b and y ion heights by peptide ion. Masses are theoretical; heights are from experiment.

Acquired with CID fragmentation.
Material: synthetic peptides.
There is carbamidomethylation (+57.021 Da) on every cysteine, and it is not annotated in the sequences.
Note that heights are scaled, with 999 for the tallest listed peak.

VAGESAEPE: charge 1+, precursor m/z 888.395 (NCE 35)
357.177	10	b4
374.156	999	y3
444.209	210	b5
445.193	729	y4
515.246	270	b6
644.289	60	b7
741.341	260	b8
789.326	20	y8

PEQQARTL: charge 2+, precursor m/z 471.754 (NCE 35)
227.103	420	b2
233.150	80	y2
355.161	250	b3
355.683	270	b6++
358.706	40	y6++
389.251	230	y3
406.206	340	b7++
423.227	10	y7++
460.288	320	y4
483.220	70	b4
554.257	60	b5
588.346	450	y5
710.358	110	b6
716.405	999	y6
811.406	20	b7
845.448	200	y7

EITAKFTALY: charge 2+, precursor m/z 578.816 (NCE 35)
182.081	729	y1
243.134	159	b2
295.165	460	y2
344.182	32	b3
366.202	111	y3
415.219	79	b4
431.737	63	b8++
457.753	127	y8++
467.250	79	y4
488.279	571	b9++
514.295	32	y9++
543.314	95	b5
614.318	143	y5
690.382	48	b6
742.413	174	y6
791.430	127	b7
813.451	127	y7
862.467	317	b8
914.498	587	y8
975.551	999	b9

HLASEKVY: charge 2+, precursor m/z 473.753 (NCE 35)
182.081	90	y1
251.150	529	b2
281.150	180	y2
322.187	40	b3
333.682	60	b6++
383.216	999	b7++
409.219	70	b4
538.287	140	y4
625.319	80	y5
666.357	430	b6
696.356	509	y6
765.425	50	b7
809.440	120	y7